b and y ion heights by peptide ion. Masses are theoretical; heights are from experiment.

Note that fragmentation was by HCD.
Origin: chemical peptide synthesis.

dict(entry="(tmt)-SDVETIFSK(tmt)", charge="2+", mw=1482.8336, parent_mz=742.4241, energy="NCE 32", mz=[432.229, 610.376, 761.388, 660.340, 463.308, 1052.619, 874.472, 824.508, 953.551, 376.276, 531.298, 1021.540, 723.460, 317.202, 1167.646, 1108.572], relInt=[100, 67, 56, 48, 44, 44, 42, 41, 37, 32, 31, 30, 26, 18, 15, 13], ion=["b2", "y3", "b5", "b4", "y2", "y7", "b6", "y5", "y6", "y1", "b3", "b7", "y4", "b1", "y8", "b8"])

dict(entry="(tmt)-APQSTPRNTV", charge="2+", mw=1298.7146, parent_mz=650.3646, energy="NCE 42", mz=[301.207, 999.522, 714.398, 586.331, 613.351, 526.319, 774.410, 484.280, 902.469, 219.134, 398.260, 500.265, 541.301, 118.086, 333.177, 489.278, 591.825, 811.451], relInt=[100, 67, 32, 25, 21, 17, 16, 14, 10, 6, 4, 3, 3, 2, 2, 2, 2, 2], ion=["b1", "y9", "b5", "y5", "b4", "b3", "y7", "b7²⁺", "y8", "y2", "b2", "y9²⁺", "b8²⁺", "y1", "y3", "y4", "b9²⁺", "b6"])

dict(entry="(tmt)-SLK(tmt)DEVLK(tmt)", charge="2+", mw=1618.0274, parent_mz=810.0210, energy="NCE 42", mz=[376.276, 902.571, 1031.614, 317.202, 489.360, 717.471, 430.286, 588.428, 1130.682, 787.544, 832.498, 451.789, 516.310, 1243.766, 1189.756, 1302.840], relInt=[100, 81, 45, 43, 43, 37, 24, 20, 19, 18, 18, 17, 16, 13, 4, 4], ion=["y1", "b4", "b5", "b1", "y2", "y4", "b2", "y3", "b6", "b3", "y5", "b4²⁺", "b5²⁺", "b7", "y6", "y7"])

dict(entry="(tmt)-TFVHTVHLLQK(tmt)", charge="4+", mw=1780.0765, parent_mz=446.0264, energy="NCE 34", mz=[504.334, 526.298, 376.276, 617.418, 408.234, 478.286, 577.355, 457.768, 582.840, 914.530, 351.201, 357.710, 331.218, 434.284, 730.502, 815.461, 534.342, 602.872, 435.273, 714.414, 309.213, 252.671, 388.896, 402.250, 639.382, 867.561, 426.590, 483.819], relInt=[100, 97, 56, 30, 27, 27, 26, 18, 18, 18, 14, 12, 8, 8, 7, 7, 6, 6, 5, 5, 4, 3, 3, 3, 3, 2, 1, 1], ion=["y2", "b7²⁺", "y1", "y3", "b5²⁺", "b2", "b3", "b6²⁺", "b8²⁺", "b6", "b7³⁺", "b4²⁺", "b1", "y5²⁺", "y4", "b5", "y7²⁺", "y8²⁺", "y9³⁺", "b4", "y3²⁺", "y2²⁺", "b8³⁺", "y8³⁺", "b9²⁺", "y5", "b9³⁺", "y6²⁺"])

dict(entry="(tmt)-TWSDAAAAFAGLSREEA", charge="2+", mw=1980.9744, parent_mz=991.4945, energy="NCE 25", mz=[719.356, 946.971, 1263.633, 882.449, 331.218, 1003.505, 861.430, 932.468, 817.928, 1121.559, 517.297, 761.379, 1050.521, 979.484, 1150.573, 790.393, 1465.692, 604.329, 832.416, 591.273, 1651.771, 1221.610, 1192.596], relInt=[100, 74, 58, 24, 21, 20, 18, 18, 14, 14, 13, 13, 13, 12, 11, 10, 10, 9, 9, 8, 8, 6, 5], ion=["b4", "b16²⁺", "y13", "b15²⁺", "b1", "b8", "b6", "b7", "b14²⁺", "y11", "b2", "y7", "y10", "y9", "b9", "b5", "y15", "b3", "y8", "y5", "y16", "b10", "y12"])

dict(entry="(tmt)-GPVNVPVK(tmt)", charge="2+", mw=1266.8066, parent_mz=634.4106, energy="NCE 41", mz=[572.397, 597.356, 376.276, 696.424, 287.192, 483.313, 671.465, 475.344, 384.244, 785.508, 892.545, 981.629, 793.477, 884.577], relInt=[100, 87, 42, 33, 29, 16, 11, 7, 6, 6, 3, 3, 2, 1], ion=["y3", "b4", "y1", "b5", "b1", "b3", "y4", "y2", "b2", "y5", "b7", "y7", "b6", "y6"])

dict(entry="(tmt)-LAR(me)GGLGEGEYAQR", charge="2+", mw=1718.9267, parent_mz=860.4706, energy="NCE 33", mz=[175.119, 537.278, 723.342, 773.415, 997.599, 1136.533, 1545.822, 1183.663, 709.385, 673.867, 343.254, 584.408, 414.291, 592.335, 1079.512], relInt=[100, 92, 58, 57, 55, 53, 53, 50, 41, 34, 27, 25, 20, 19, 14], ion=["y1", "y4", "y6", "b13²⁺", "b8", "y11", "b13", "b10", "b12²⁺", "b11²⁺", "b1", "b3", "b2", "b10²⁺", "y10"])

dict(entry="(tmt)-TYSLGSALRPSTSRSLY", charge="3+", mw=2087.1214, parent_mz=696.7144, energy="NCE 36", mz=[910.463, 581.313, 589.840, 331.218, 182.081, 838.451, 751.419, 909.488, 694.397, 494.281, 879.463, 797.931, 775.922, 455.735, 813.410, 754.415, 625.330, 697.873, 726.378, 1022.572, 295.165, 732.406, 625.846, 669.362, 533.786, 681.883], relInt=[100, 55, 55, 36, 33, 32, 30, 29, 22, 21, 21, 16, 15, 13, 12, 10, 9, 9, 8, 8, 7, 6, 5, 5, 4, 4], ion=["y8", "b3", "b9²⁺", "b1", "y1", "b6", "b5", "b7", "b4", "b2", "y16²⁺", "y15²⁺", "b13²⁺", "y8²⁺", "y7", "y14²⁺", "y5", "y13²⁺", "y6", "b8", "y2", "b12²⁺", "y11²⁺", "y12²⁺", "y9²⁺", "b11²⁺"])

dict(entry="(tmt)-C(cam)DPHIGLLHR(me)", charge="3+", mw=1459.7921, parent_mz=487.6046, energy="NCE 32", mz=[505.228, 609.383, 478.793, 722.467, 430.267, 370.173, 189.135, 602.281, 439.278, 326.194, 390.201, 455.226, 552.362, 739.339, 361.737, 859.526, 511.768], relInt=[100, 35, 33, 29, 19, 12, 8, 8, 4, 3, 3, 3, 3, 3, 2, 2, 1], ion=["b2", "y5", "y8²⁺", "y6", "y7²⁺", "b4²⁺", "y1", "b3", "y3", "y2", "b1", "b6²⁺", "y4", "b4", "y6²⁺", "y7", "b7²⁺"])

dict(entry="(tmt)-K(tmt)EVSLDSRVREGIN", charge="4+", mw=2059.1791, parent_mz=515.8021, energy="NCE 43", mz=[565.845, 465.759, 451.789, 358.739, 133.061, 408.273, 508.331, 294.218, 605.688, 687.378, 458.610, 588.310, 609.361, 623.331, 716.471, 902.571, 491.633, 587.428, 672.865, 737.386], relInt=[100, 73, 35, 33, 27, 18, 11, 6, 6, 5, 3, 2, 2, 2, 2, 2, 1, 1, 1, 1], ion=["b6²⁺", "y8²⁺", "b4²⁺", "b2²⁺", "y1", "b3²⁺", "b5²⁺", "b1²⁺", "b12³⁺", "y6", "b8³⁺", "y5", "b7²⁺", "y11²⁺", "b2", "b4", "b9³⁺", "b1", "y12²⁺", "y13²⁺"])